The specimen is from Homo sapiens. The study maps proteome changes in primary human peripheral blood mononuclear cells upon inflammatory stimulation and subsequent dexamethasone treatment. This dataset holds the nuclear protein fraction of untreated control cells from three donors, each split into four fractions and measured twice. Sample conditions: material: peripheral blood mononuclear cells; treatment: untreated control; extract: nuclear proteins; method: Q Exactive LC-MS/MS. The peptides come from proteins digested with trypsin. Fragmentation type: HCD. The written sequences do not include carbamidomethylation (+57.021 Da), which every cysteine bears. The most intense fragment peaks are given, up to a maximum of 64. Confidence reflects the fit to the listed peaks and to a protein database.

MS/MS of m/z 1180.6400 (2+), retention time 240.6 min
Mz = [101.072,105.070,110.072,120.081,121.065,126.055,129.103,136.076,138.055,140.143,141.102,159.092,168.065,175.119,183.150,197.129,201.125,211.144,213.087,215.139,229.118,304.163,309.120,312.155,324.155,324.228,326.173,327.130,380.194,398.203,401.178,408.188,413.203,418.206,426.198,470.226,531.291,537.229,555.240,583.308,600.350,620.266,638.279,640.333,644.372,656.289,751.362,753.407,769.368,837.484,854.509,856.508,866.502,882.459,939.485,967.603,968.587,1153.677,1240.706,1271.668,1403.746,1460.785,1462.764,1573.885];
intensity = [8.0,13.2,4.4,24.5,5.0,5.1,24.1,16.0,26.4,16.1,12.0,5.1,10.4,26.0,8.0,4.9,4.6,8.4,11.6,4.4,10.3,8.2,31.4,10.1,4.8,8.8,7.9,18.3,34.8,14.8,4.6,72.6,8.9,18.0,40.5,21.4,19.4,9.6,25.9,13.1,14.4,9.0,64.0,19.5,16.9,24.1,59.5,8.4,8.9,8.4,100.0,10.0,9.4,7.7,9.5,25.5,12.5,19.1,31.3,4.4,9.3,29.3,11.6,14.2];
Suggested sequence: QGASVETLLGYSWLPILLNER isolated at M+1
Estimated probability: 90%
Mods: none; Explained intensity: 47%; Bond coverage: 11 of 20; Protein match: Dedicator of cytokinesis protein 8 (DOCK8, Q8NF50); Species: Homo sapiens; Precursor neutral mass: 2359.265 Da (M+1 peak); Stretches of unproven order: Q1-L8, G10-Y11, P15-I16
Labelled peaks:
101.072,a1
136.076,Y immonium
159.092,W immonium
175.119,y1
183.150,int LP-CO
197.129,int TL-H2O
201.125,int VE-CO
211.144,int LP
215.139,int TL
229.118,int VE
304.163,y2
324.228,int LPI
327.130,b4-NH3
401.178,y3-NH3
418.206,y3
426.198,b5-NH3
531.291,y4
555.240,b6-NH3
644.372,y5
656.289,b7-NH3
769.368,b8-NH3
837.484,y7-NH3
854.509,y7
882.459,b9-NH3
939.485,b10-NH3
967.603,y8
1153.677,y9
1240.706,y10
1460.785,y12
1573.885,y13